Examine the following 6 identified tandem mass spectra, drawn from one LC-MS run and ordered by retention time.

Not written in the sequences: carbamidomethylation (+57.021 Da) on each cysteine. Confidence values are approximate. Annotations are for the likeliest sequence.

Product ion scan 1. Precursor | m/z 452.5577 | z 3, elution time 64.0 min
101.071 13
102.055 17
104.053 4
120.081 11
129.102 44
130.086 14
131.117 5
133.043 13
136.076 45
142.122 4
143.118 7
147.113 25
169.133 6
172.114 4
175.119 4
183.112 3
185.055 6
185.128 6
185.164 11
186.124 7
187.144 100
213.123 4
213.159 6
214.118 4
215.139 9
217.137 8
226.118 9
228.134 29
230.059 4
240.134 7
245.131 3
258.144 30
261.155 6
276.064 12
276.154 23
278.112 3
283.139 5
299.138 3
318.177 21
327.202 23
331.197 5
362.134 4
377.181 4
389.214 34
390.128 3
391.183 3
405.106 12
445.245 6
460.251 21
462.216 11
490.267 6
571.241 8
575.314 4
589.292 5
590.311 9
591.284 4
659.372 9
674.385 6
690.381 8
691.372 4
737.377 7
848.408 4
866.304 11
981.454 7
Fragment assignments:
147.113: y1 +K
261.155: y2 +N
318.177: y3 +G
389.214: y4 +A
460.251: y5 +A
589.292: y6 +E
228.134: b2 +IN
327.202: b3 +V
490.267: b4 +Y
129.102: y1-H2O
130.086: y1-NH3
377.181: int. NVY
102.055: imm. E
136.076: imm. Y
Likeliest peptide: INVYYNEAAGNK (very strong, 99%)
Precursor mass error: -0.3 ppm
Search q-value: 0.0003
Source protein: Tubulin beta-2A chain (Tubb2a, Q7TMM9)
Organism: Mus musculus
Stretches of unproven order: I1-N2, Y5-N6

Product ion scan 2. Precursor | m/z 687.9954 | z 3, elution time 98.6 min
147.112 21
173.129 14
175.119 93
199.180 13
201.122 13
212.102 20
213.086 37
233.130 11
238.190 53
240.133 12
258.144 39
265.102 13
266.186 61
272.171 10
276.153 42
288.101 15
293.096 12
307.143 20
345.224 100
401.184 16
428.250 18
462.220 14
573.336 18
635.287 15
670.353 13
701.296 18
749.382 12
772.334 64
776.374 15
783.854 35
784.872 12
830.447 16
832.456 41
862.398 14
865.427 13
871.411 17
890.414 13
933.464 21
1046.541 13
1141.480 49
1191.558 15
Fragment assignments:
147.112: y1 +K
307.143: y2 +C
635.287: y5 +DNV
862.398: y7 +NL
1191.558: y10 +TDI
701.296: b6
772.334: b7 +A
871.411: b8 +V
890.414: y16-NH3 2+
Likeliest peptide: HQFSSNAVTDINLDNVCK (strong, 90%)
Precursor mass error: +2.8 ppm
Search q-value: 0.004
Source protein: Ubiquitin carboxyl-terminal hydrolase 34 (Usp34, Q6ZQ93)
Organism: Mus musculus
Stretches of unproven order: H1-N6, T9-I11, N12-L13, D14-V16

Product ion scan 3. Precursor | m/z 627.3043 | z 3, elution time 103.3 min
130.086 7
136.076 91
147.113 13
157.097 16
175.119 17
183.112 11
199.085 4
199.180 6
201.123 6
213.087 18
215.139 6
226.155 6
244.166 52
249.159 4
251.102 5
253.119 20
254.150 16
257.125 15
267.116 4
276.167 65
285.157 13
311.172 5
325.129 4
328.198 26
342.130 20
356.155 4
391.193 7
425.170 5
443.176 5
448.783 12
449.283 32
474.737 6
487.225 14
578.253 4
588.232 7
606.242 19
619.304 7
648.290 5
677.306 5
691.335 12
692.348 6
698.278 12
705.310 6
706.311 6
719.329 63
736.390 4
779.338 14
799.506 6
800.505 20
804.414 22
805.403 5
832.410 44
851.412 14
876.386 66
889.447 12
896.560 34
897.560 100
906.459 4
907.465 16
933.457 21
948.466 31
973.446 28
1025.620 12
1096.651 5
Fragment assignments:
175.119: y1 +R
276.167: y2 +T
391.193: y3 +D
619.304: y5 +LD
779.338: y6 +C
876.386: y7 +P
973.446: y8 +P
487.225: y8 2+
907.465: b8
889.447: b8-H2O
356.155: int. PSGN
698.278: int. PPCLDD
136.076: imm. Y
Likeliest peptide: LKFPSGNYPPCLDDTR (strong, 90%)
Precursor mass error: -1.3 ppm
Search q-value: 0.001
Source protein: Glutathione S-transferase LANCL1 (Lancl1, O89112)
Organism: Mus musculus
Stretches of unproven order: L1-Y8, L12-D13

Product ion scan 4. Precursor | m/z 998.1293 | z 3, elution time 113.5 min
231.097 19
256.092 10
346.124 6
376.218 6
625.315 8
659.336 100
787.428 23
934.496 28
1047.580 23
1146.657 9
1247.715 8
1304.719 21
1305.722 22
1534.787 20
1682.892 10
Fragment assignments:
376.218: y3 +TQK
659.336: y6 +PGE
787.428: y7 +K
934.496: y8 +F
1047.580: y9 +I
1146.657: y10 +V
1304.719: y12 +GT
231.097: b2 +TE
346.124: b3 +D
1305.722: y12 isotope
Likeliest peptide: TEDGTANAGSDYEFTEGTVIFKPGETQK (strong, 90%)
Precursor mass error: +1.3 ppm
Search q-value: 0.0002
Stretches of unproven order: T1-E2, G4-E16, G17-T18, P23-E25, T26-K28

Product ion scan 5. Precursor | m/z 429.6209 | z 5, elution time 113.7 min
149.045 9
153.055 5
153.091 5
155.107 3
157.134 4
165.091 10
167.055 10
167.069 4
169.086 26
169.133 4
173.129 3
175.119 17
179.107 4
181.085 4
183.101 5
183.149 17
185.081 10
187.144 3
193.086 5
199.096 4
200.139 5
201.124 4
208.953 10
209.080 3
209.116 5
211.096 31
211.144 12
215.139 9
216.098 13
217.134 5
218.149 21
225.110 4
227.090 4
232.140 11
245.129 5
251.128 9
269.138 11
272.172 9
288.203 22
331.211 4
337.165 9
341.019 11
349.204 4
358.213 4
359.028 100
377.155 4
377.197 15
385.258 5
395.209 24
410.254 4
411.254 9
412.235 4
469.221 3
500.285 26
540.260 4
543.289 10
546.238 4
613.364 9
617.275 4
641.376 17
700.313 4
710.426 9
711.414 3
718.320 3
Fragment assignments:
175.119: y1 +R
232.140: y2 +G
331.211: y3 +V
543.289: y5 +DP
200.139: b2 +KA
546.238: b5 +CAD
617.275: b6 +A
718.320: b7 +T
410.254: y4-H2O
377.197: y7-NH3 2+
700.313: b7-H2O
Likeliest peptide: KACADATLSQITNNIDPVGR (strong, 90%)
Precursor mass error: -0.5 ppm
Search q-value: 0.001
Source protein: Guanine nucleotide-binding protein G(I)/G(S)/G(T) subunit beta-1 (Gnb1, P62874)
Organism: Mus musculus
Stretches of unproven order: K1-A2, C3-D5, L8-I15, D16-P17

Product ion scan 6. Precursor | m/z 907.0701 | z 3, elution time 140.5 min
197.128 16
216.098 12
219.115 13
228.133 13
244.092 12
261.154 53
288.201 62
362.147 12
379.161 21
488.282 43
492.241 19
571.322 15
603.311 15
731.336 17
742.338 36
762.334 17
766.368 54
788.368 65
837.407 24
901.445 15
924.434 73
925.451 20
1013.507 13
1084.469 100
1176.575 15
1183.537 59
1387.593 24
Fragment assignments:
261.154: y2 +NK
488.282: y4 +NL
603.311: y5 +D
766.368: y6 +Y
837.407: y7 +A
924.434: y8 +S
1084.469: y9 +C
1183.537: y10 +V
1387.593: y12 +GM(ox)
379.161: b3 +YTN
492.241: b4 +L
742.338: b6 +SY
216.098: int. TN
228.133: int. NL
244.092: int. GEG
Likeliest peptide: YTNLSYIGEGAYGM(ox)VCSAYDNLNK (very strong, 99%)
Precursor mass error: -2.1 ppm
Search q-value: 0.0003
Stretches of unproven order: Y1-N3, S5-Y6, I7-Y12, G13-M14, N21-L22, N23-K24

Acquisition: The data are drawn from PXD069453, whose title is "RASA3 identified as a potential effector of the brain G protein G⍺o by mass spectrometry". Source species: Mus musculus. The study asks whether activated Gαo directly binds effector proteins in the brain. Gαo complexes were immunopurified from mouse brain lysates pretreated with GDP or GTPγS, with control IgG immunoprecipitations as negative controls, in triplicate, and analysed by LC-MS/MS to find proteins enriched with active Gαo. Experimental condition: material: whole brain lysate immunoprecipitate; treatment: anti-Gαo IP, GDP; dose: 100 µM nucleotide; extract: gel plug in-gel tryptic digest. Digestion: trypsin. Instrument: Q Exactive Plus.